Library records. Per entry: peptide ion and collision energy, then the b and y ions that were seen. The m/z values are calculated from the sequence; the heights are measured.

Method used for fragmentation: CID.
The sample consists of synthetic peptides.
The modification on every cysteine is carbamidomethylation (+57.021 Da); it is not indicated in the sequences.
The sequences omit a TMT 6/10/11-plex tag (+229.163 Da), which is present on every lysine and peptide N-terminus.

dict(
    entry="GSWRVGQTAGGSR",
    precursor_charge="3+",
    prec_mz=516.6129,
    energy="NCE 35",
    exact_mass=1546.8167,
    mz=[175.119, 262.151, 287.192, 319.172, 358.706, 367.183, 374.224, 376.194, 408.240, 416.717, 436.751, 447.231, 500.780, 548.279, 551.304, 560.303, 586.822, 587.807, 615.333, 631.323, 643.844, 676.337, 687.360, 716.404, 733.359, 815.473, 832.427],
    intensity=[17.9, 2.6, 7.7, 5.1, 41.0, 2.6, 17.9, 41.0, 7.7, 7.7, 10.3, 46.1, 71.8, 53.9, 28.2, 28.2, 23.1, 33.3, 28.2, 15.4, 100.0, 15.4, 89.7, 15.4, 41.0, 5.1, 28.2],
    assignment=["y1", "y2", "b1", "y3", "b4^2+", "y8^2+", "b2", "y4", "b5^2+", "y9^2+", "b6^2+", "y5", "b7^2+", "y6", "b8^2+", "b3", "b9^2+", "y11^2+", "b10^2+", "y12^2+", "b11^2+", "y7", "b12^2+", "b4", "y8", "b5", "y9"]
)

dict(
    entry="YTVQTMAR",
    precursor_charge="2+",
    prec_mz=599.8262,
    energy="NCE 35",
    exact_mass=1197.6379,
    mz=[175.119, 239.626, 246.156, 377.197, 393.234, 478.244, 494.281, 593.350, 606.303, 705.371, 721.408, 806.419, 822.456, 953.496, 1024.533],
    intensity=[18.0, 1.0, 5.0, 14.0, 45.0, 31.0, 31.0, 47.0, 13.0, 35.0, 50.0, 100.0, 57.0, 50.0, 69.0],
    assignment=["y1", "y4^2+", "y2", "y3", "b1", "y4", "b2", "b3", "y5", "y6", "b4", "y7", "b5", "b6", "b7"]
)

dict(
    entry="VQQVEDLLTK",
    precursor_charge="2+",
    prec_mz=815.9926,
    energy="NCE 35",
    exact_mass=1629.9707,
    mz=[329.239, 376.276, 457.297, 474.284, 477.323, 585.356, 587.848, 590.407, 684.424, 703.492, 818.518, 928.494, 947.561, 1041.578, 1046.630, 1154.662, 1174.688, 1255.710, 1302.747],
    intensity=[16.0, 27.0, 19.0, 12.0, 35.0, 29.0, 16.0, 20.0, 27.0, 87.0, 1.0, 100.0, 26.0, 25.0, 18.0, 25.0, 21.0, 12.0, 22.0],
    assignment=["b1", "y1", "b2", "y6^2+", "y2", "b3", "y8^2+", "y3", "b4", "y4", "y5", "b6", "y6", "b7", "y7", "b8", "y8", "b9", "y9"]
)

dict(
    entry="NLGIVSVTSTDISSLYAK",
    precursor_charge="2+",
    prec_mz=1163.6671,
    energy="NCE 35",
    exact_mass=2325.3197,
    mz=[344.213, 376.276, 447.313, 457.297, 514.319, 610.376, 627.403, 707.885, 723.460, 726.471, 810.492, 813.503, 897.524, 912.572, 1010.608, 1013.619, 1100.651, 1125.635, 1201.699, 1226.683, 1313.715, 1316.726, 1414.763, 1429.810, 1513.831, 1516.842, 1600.863, 1603.874, 1699.932, 1716.958, 1813.016, 1870.037, 1880.021, 1951.059, 1983.121],
    intensity=[17.0, 18.0, 21.0, 24.0, 67.0, 41.0, 97.0, 1.0, 14.0, 90.0, 38.0, 63.0, 55.0, 39.0, 100.0, 39.0, 14.0, 29.0, 12.0, 31.0, 48.0, 79.0, 96.0, 16.0, 24.0, 29.0, 85.0, 4.0, 54.0, 9.0, 6.0, 24.0, 11.0, 11.0, 10.0],
    assignment=["b1", "y1", "y2", "b2", "b3", "y3", "b4", "y11^2+", "y4", "b5", "y5", "b6", "y6", "b7", "y7", "b8", "b9", "y8", "b10", "y9", "y10", "b11", "y11", "b12", "y12", "b13", "y13", "b14", "y14", "b15", "y15", "y16", "b16", "b17", "y17"]
)

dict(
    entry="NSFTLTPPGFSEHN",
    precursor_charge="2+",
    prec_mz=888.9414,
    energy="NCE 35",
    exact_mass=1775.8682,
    mz=[270.120, 344.213, 399.162, 431.245, 442.698, 486.194, 549.764, 578.314, 600.288, 633.263, 673.822, 679.361, 690.284, 717.338, 787.337, 792.445, 822.915, 893.493, 985.437, 990.546, 1087.599, 1098.521, 1144.620, 1199.569, 1291.688, 1346.638, 1378.720, 1433.670, 1507.763],
    intensity=[6.7, 8.0, 2.7, 17.3, 4.0, 10.7, 2.7, 21.3, 2.7, 8.0, 22.7, 42.7, 53.3, 12.0, 32.0, 100.0, 89.4, 52.0, 18.7, 9.3, 2.7, 6.7, 12.0, 12.0, 8.0, 4.0, 6.7, 8.0, 20.0],
    assignment=["y2", "b1", "y3", "b2", "y8^2+", "y4", "y10^2+", "b3", "y11^2+", "y5", "y12^2+", "b4", "y6", "y13^2+", "y7", "b5", "b13^2+", "b6", "y9", "b7", "b8", "y10", "b9", "y11", "b10", "y12", "b11", "y13", "b12"]
)

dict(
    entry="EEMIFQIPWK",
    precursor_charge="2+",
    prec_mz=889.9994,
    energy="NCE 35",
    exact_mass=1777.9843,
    mz=[359.213, 376.276, 488.255, 562.355, 619.296, 659.408, 732.380, 772.492, 879.448, 900.550, 1007.507, 1047.619, 1120.591, 1160.703, 1291.743, 1403.723, 1420.786],
    intensity=[4.0, 13.0, 9.0, 5.0, 15.0, 100.0, 21.0, 16.0, 9.0, 3.0, 40.0, 17.0, 57.0, 6.0, 5.0, 3.0, 3.0],
    assignment=["b1", "y1", "b2", "y2", "b3", "y3", "b4", "y4", "b5", "y5", "b6", "y6", "b7", "y7", "y8", "b9", "y9"]
)

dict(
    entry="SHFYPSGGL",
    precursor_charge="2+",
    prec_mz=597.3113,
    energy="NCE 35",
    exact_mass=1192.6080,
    mz=[317.202, 333.177, 382.700, 430.230, 431.226, 454.261, 474.742, 503.253, 531.764, 601.330, 740.361, 764.393, 948.478],
    intensity=[2.0, 2.0, 7.0, 78.0, 22.0, 10.0, 9.0, 6.0, 18.0, 4.0, 2.0, 100.0, 1.0],
    assignment=["b1", "y4", "b4^2+", "y5", "b5^2+", "b2", "b6^2+", "b7^2+", "b8^2+", "b3", "y7", "b4", "b6"]
)

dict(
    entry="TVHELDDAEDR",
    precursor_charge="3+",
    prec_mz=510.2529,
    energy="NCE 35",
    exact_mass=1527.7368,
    mz=[175.119, 284.176, 290.146, 303.130, 331.218, 348.698, 360.643, 405.240, 417.185, 419.188, 430.286, 462.753, 481.707, 490.226, 520.267, 550.236, 555.785, 567.345, 605.253, 620.306, 677.820, 696.388, 720.279, 833.364, 962.406],
    intensity=[10.0, 37.0, 22.0, 1.0, 5.0, 100.0, 1.0, 34.0, 2.0, 10.0, 38.0, 39.0, 2.0, 27.0, 30.0, 3.0, 15.0, 33.0, 27.0, 28.0, 23.0, 7.0, 50.0, 33.0, 10.0],
    assignment=["y1", "b3^2+", "y2", "y5^2+", "b1", "b4^2+", "y6^2+", "b5^2+", "y7^2+", "y3", "b2", "b6^2+", "y8^2+", "y4", "b7^2+", "y9^2+", "b8^2+", "b3", "y5", "b9^2+", "b10^2+", "b4", "y6", "y7", "y8"]
)

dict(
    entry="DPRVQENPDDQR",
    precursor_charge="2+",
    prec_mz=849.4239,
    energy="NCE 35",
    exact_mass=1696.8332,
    mz=[303.178, 345.197, 418.204, 677.329, 744.327, 954.521, 1280.643, 1353.651, 1395.670],
    intensity=[8.0, 4.0, 2.0, 100.0, 2.0, 1.0, 2.0, 6.0, 7.0],
    assignment=["y2", "b1", "y3", "y11^2+", "y6", "b6", "b9", "y11", "b10"]
)

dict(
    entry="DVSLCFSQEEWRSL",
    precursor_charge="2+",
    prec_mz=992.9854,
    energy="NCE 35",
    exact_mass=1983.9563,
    mz=[345.197, 444.266, 531.298, 561.314, 591.283, 644.382, 690.357, 727.840, 771.356, 804.412, 819.400, 820.891, 883.922, 927.438, 947.458, 951.481, 1034.490, 1038.513, 1166.571, 1181.559, 1295.614, 1341.589, 1424.656, 1454.673, 1541.705, 1610.736, 1640.774],
    intensity=[20.0, 9.0, 5.0, 11.0, 1.0, 6.0, 4.0, 1.0, 8.0, 13.0, 11.0, 29.0, 7.0, 100.0, 20.0, 16.0, 7.0, 5.0, 6.0, 10.0, 7.0, 13.0, 14.0, 5.0, 12.0, 2.0, 13.0],
    assignment=["b1", "b2", "b3", "y4", "y9^2+", "b4", "y5", "y11^2+", "y12^2+", "b5", "y6", "y13^2+", "b12^2+", "b13^2+", "y7", "b6", "y8", "b7", "b8", "y9", "b9", "y10", "b10", "y11", "y12", "b11", "y13"]
)

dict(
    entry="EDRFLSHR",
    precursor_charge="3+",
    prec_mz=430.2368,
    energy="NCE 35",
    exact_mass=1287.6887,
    mz=[156.593, 175.119, 200.109, 256.651, 312.178, 315.674, 330.185, 359.213, 389.208, 399.210, 408.235, 445.750, 465.749, 474.240, 489.266, 512.294, 557.796, 659.362, 977.525],
    intensity=[2.0, 35.0, 1.0, 1.0, 4.0, 20.0, 3.0, 25.0, 4.0, 20.0, 82.0, 4.0, 44.0, 33.0, 12.0, 27.0, 100.0, 10.0, 2.0],
    assignment=["y2^2+", "y1", "y3^2+", "y4^2+", "y2", "b3^2+", "y5^2+", "b1", "b4^2+", "y3", "y6^2+", "b5^2+", "y7^2+", "b2", "b6^2+", "y4", "b7^2+", "y5", "b6"]
)

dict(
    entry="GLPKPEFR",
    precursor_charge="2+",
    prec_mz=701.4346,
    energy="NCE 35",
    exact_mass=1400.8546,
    mz=[287.192, 322.187, 400.276, 427.797, 453.274, 497.328, 501.800, 540.845, 548.283, 558.342, 614.379, 854.586, 905.541, 951.639, 1002.593, 1080.682, 1115.677, 1227.750],
    intensity=[27.0, 87.0, 46.0, 11.0, 2.0, 1.0, 27.0, 26.0, 25.0, 13.0, 18.0, 31.0, 6.0, 1.0, 100.0, 91.0, 8.0, 20.0],
    assignment=["b1", "y2", "b2", "b4^2+", "y5^2+", "b3", "y6^2+", "b6^2+", "y4", "y7^2+", "b7^2+", "b4", "y5", "b5", "y6", "b6", "y7", "b7"]
)

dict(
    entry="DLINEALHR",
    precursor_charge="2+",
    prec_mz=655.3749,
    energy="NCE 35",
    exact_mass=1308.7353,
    mz=[248.653, 312.178, 313.174, 345.197, 425.262, 426.738, 458.281, 496.299, 568.319, 571.365, 625.342, 685.408, 739.385, 814.451, 852.469, 885.488, 965.553, 998.572, 1135.631],
    intensity=[5.0, 9.0, 2.0, 61.0, 7.0, 2.0, 38.0, 100.0, 26.0, 39.0, 87.0, 27.0, 40.0, 81.0, 40.0, 59.0, 62.0, 98.0, 51.0],
    assignment=["y4^2+", "y2", "y5^2+", "b1", "y3", "y7^2+", "b2", "y4", "b8^2+", "b3", "y5", "b4", "y6", "b5", "y7", "b6", "y8", "b7", "b8"]
)

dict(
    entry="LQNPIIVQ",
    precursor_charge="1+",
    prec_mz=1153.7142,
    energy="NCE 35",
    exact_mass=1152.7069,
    mz=[343.254, 471.313, 569.366, 585.356, 682.409, 795.493, 908.577, 1007.645],
    intensity=[1.0, 5.0, 2.0, 19.0, 6.0, 31.0, 74.0, 100.0],
    assignment=["b1", "b2", "y5", "b3", "b4", "b5", "b6", "b7"]
)